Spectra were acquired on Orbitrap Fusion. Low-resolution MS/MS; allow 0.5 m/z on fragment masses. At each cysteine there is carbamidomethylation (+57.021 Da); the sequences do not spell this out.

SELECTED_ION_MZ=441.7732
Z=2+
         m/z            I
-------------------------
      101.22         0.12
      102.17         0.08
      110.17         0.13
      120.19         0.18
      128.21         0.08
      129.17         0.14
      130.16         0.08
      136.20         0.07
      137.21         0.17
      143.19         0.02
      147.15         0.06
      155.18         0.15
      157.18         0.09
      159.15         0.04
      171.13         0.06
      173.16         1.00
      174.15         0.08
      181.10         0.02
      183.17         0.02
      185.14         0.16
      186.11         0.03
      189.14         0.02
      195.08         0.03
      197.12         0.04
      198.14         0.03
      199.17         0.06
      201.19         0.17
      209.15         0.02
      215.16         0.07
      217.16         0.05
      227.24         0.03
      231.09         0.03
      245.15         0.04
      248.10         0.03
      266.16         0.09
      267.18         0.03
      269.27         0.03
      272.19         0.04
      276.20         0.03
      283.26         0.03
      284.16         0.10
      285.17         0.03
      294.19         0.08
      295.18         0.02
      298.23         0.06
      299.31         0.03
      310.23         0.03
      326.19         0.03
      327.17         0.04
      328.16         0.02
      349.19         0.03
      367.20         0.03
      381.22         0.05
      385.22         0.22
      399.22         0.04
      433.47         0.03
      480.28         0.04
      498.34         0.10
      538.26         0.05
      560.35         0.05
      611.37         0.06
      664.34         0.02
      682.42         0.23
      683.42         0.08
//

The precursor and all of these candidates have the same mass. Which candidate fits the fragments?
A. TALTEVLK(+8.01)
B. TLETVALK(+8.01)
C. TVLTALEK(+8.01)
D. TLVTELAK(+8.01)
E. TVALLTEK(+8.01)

E, TVALLTEK(+8.01). Count of matched b and y ions: 4 for A, 2 for B, 5 for C, 3 for D and 8 for E.

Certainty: 99%
Interpreted peaks:
y1-H2O+ 137.21
y1+ 155.18
a2+ 173.16
b2-H2O+ 183.17
b2+ 201.19
y2-H2O+ 266.16
b3+ 272.19
y2+ 284.16
y3+ or b4+ 385.22
y4+ or b5+ 498.34
y5+ 611.37
y6+ 682.42
y6+ M+1 683.42